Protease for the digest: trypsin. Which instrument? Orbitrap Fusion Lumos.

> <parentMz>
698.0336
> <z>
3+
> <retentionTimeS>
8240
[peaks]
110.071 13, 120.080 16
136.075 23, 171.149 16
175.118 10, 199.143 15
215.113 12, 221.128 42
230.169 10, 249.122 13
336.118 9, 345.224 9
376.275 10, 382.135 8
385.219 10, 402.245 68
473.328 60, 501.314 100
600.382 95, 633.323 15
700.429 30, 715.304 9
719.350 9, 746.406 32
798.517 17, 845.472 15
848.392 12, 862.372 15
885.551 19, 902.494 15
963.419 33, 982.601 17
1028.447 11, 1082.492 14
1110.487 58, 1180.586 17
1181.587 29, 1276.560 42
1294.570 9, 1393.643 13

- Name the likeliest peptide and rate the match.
  TFYGLHEDFPSVVVVGLGR
Conf.: 99%

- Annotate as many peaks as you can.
  175.118 [y1], 345.224 [y3], 402.245 [y4], 501.314 [y5], 600.382 [y6], 798.517 [y8], 885.551 [y9], 982.601 [y10], 249.122 [b2], 719.350 [b6], 848.392 [b7], 963.419 [b8], 1110.487 [b9], 1294.570 [b11], 1393.643 [b12], 215.113 [y2-NH3], 385.219 [y4-NH3], 1276.560 [b11-H2O], 221.128 [a2], 1082.492 [a9], 171.149 [int VV-CO], 199.143 [int VV], 382.135 [int HED], 110.071 [imm(H)], 120.080 [imm(F)], 136.075 [imm(Y)]

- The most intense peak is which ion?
  m/z 501.314 is due to y5, that is, the last 5 residues (VGLGR), charge 1+.